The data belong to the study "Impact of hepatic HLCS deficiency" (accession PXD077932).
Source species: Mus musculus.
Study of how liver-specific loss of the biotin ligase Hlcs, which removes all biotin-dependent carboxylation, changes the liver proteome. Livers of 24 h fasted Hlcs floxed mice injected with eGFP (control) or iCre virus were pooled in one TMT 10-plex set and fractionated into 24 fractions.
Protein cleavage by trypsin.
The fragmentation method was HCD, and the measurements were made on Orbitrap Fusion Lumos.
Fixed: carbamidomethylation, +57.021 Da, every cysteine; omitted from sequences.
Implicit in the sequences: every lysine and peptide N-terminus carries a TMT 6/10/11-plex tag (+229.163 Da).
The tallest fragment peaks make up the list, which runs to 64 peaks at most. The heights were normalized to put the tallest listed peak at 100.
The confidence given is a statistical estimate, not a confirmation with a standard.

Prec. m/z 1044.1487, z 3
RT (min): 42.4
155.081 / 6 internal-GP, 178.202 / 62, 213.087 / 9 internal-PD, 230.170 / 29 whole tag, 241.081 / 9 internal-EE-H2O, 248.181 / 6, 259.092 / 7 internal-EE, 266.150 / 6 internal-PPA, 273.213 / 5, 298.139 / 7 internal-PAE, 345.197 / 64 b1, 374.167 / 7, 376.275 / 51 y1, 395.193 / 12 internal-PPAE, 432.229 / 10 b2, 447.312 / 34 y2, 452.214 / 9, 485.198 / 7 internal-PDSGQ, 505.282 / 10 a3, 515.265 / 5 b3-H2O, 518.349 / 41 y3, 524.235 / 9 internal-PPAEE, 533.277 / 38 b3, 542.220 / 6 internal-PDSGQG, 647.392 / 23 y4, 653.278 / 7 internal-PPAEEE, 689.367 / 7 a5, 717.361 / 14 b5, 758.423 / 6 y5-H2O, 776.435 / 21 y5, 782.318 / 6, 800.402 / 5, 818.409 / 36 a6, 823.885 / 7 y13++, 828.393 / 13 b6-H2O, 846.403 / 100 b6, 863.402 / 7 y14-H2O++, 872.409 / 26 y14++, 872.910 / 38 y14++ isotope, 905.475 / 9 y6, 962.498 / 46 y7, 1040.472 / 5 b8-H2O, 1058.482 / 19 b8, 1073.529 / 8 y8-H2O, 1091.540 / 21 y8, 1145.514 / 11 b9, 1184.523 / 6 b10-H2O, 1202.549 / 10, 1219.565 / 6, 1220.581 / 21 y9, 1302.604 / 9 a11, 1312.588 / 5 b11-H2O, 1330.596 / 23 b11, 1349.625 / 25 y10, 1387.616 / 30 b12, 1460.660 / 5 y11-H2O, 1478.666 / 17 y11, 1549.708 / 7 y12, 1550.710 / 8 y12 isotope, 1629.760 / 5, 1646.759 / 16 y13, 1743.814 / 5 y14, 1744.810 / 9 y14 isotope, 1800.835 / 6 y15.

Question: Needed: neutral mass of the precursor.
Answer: A neutral mass of 3129.424 Da follows from (m/z − 1.00728) × 3.

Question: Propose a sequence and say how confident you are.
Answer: N(+0.98)STPSEPDSGQGPPAEEEEGEEEAAK (prob. 0.99)